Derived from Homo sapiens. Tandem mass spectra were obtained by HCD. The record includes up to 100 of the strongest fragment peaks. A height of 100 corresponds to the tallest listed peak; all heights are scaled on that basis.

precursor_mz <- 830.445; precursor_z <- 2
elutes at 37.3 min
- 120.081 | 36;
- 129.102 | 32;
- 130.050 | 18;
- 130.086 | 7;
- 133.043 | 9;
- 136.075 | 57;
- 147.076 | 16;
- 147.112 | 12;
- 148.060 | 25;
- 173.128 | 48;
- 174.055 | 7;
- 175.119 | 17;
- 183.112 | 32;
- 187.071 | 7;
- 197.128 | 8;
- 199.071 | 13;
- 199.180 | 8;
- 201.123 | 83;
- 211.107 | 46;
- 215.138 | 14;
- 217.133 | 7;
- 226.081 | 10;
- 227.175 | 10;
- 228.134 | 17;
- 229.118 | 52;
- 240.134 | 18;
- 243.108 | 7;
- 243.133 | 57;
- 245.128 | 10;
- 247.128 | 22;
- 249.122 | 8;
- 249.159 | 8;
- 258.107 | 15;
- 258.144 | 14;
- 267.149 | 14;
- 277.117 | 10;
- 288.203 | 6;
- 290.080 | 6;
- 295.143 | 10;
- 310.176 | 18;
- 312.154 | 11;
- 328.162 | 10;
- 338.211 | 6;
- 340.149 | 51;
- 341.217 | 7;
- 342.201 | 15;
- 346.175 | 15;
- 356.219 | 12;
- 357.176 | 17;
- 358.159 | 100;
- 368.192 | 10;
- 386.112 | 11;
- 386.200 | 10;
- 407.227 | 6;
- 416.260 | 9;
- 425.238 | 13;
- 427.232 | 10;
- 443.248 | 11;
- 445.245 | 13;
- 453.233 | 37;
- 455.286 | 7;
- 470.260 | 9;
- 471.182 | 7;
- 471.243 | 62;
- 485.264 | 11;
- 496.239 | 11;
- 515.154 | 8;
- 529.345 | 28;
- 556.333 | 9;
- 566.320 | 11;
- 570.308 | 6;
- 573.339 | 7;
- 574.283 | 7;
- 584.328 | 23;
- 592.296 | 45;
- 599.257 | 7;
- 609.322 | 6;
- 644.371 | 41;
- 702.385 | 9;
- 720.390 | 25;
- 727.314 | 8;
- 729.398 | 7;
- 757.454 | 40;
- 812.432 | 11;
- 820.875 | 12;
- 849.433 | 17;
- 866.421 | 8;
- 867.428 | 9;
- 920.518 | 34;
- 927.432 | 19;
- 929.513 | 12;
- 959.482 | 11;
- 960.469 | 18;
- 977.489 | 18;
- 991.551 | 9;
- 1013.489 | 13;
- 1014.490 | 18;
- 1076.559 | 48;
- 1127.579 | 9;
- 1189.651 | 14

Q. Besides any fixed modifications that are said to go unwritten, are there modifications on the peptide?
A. No.

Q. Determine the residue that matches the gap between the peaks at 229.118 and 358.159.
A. The gap equals 129.041 and corresponds to glutamate (E), which has a residue mass of 129.043.

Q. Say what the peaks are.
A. 148.060: y1, 247.128: y2, 592.296: y5, 720.390: y6, 849.433: y7, 977.489: y8, 1076.559: y9, 1189.651: y10, 229.118: b2, 358.159: b3, 471.243: b4, 584.328: b5, 130.050: y1-H2O, 574.283: y5-H2O, 702.385: y6-H2O, 959.482: y8-H2O, 960.469: y8-NH3, 211.107: b2-H2O, 340.149: b3-H2O, 453.233: b4-H2O, 566.320: b5-H2O, 201.123: a2, 443.248: a4, 556.333: a5, 199.180: LI-CO internal, 215.138: EL-CO internal, 217.133: PF-CO internal, 227.175: LI internal, 228.134: VQ internal, 240.134: EK-H2O internal, 243.133: EL internal, 245.128: PF internal, 249.122: FT internal, 258.107: QE internal, 258.144: EK internal, 328.162: PFT-H2O internal, 341.217: IVQ internal, 342.201: VEL internal, 346.175: PFT internal, 356.219: ELI internal, 357.176: VQE internal, 368.192: QEK-H2O internal, 386.200: QEK internal, 445.245: PFTV internal, 455.286: VELI internal, 470.260: IVQE internal, 120.081: F immonium

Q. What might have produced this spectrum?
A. EVELIVQEKPFTVE [99%]